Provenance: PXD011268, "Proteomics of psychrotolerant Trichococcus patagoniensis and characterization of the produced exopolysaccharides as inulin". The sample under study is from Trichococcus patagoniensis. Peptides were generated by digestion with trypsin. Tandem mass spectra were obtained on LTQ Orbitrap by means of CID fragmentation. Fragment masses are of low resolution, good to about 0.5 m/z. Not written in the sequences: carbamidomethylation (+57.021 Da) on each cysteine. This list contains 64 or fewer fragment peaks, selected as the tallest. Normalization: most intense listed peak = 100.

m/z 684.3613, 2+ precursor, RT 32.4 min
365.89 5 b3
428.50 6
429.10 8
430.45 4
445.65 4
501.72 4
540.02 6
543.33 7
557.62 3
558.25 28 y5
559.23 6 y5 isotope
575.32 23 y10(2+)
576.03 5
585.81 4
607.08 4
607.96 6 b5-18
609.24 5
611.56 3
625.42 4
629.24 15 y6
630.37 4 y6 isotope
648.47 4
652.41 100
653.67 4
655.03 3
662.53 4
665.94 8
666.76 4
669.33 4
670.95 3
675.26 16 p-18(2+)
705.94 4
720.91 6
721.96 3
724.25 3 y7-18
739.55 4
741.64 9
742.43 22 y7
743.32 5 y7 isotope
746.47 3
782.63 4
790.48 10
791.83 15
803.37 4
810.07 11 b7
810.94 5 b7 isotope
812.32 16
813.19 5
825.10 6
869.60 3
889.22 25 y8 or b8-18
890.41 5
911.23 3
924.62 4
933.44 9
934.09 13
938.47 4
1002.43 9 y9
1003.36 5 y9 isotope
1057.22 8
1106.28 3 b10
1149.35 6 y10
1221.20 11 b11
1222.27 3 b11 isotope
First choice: SMFLM[Oxidation]LAPKADK (confident, 99%)
Chemical formula: C61H102N14O17S2 | Share of listed intensity explained: 38% | Cleavages seen: 7 of 11 | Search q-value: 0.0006 | Neutral mass: 1366.708 Da | Residues the ladder does not order: S1-M2, L4-M5, P8-A10